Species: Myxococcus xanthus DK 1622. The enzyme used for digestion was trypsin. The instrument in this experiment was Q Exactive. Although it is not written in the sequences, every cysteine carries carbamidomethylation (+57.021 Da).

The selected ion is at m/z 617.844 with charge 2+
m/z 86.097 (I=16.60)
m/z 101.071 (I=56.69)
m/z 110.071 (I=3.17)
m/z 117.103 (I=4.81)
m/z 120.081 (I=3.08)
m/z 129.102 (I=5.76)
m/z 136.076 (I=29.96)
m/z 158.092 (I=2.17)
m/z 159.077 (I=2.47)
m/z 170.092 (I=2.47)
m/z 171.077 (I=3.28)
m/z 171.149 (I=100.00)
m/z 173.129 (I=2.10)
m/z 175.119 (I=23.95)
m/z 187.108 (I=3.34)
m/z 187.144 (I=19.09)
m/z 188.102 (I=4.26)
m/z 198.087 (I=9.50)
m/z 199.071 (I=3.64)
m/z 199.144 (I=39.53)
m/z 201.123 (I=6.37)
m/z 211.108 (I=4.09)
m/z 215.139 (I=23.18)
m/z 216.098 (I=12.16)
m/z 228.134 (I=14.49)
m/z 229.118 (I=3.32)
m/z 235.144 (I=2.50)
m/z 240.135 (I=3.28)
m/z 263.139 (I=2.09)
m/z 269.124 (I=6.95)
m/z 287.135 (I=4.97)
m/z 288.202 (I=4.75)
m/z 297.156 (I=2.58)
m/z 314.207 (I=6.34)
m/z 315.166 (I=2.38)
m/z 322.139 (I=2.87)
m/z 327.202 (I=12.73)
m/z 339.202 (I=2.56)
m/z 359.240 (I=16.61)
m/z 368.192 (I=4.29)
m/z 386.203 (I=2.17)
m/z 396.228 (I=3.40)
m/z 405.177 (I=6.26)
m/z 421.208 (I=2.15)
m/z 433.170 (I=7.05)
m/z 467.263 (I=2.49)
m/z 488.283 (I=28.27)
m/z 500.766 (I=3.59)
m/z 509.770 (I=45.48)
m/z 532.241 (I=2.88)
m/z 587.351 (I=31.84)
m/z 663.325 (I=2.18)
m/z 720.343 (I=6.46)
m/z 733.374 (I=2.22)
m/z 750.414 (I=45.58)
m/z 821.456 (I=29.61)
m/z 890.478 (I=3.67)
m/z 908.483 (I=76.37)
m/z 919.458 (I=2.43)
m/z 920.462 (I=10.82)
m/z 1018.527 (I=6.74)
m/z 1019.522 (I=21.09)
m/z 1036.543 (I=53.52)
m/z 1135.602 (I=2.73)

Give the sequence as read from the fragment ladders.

Neutral precursor mass: 1233.673 Da, from m/z 617.844 at charge 2+.

Series: y; read from: C-terminus; start: water plus a proton (19.018):
y1 175.119: +156.101 = R
y2 288.202: +113.083 = L/I
y3 359.240: +71.038 = A
y4 488.283: +129.043 = E
y5 587.351: +99.068 = V
y6 750.414: +163.063 = Y
y7 821.456: +71.042 = A
y8 908.483: +87.027 = S
y9 1036.543: +128.060 = Q
y10 1135.602: +99.059 = V
Between the last y ion and the whole peptide (MH+): 99.08 = V

b series read N-terminus first; origin at a proton (1.007):
b2 199.144: +198.137 = perhaps V + V
b3 327.202: +128.058 = Q

Assigned peptide VVQSAYVEAIR, theoretical mass 1233.672 Da. These steps cannot tell L from I.

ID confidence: 0.99
Assignments: immonium L/I at 86.097 | immonium Q at 101.071 | immonium Y at 136.076 | y1-NH3 at 158.092 | int. SA at 159.077 | a2 at 171.149 | y1 at 175.119 | int. QS-CO at 188.102 | int. QS-H2O at 198.087 | b2 at 199.144 | int. VE-CO at 201.123 | int. VE-H2O at 211.108 | int. QS at 216.098 | int. VQ at 228.134 | int. VE at 229.118 | int. YV-CO at 235.144 | int. YV at 263.139 | int. QSA-H2O at 269.124 | int. QSA at 287.135 | y2 at 288.202 | int. VQS-H2O at 297.156 | int. VQS at 315.166 | int. SAY at 322.139 | b3 at 327.202 | y3 at 359.240 | int. VQSA at 386.203 | b4-H2O at 396.228 | int. SAYV at 421.208 | b5-H2O at 467.263 | y4 at 488.283 | y9-H2O(2+) at 509.770 | y5 at 587.351 | y6 at 750.414 | y7 at 821.456 | y8-H2O at 890.478 | y8 at 908.483 | y9-H2O at 1018.527 | y9-NH3 at 1019.522 | y9 at 1036.543 | y10 at 1135.602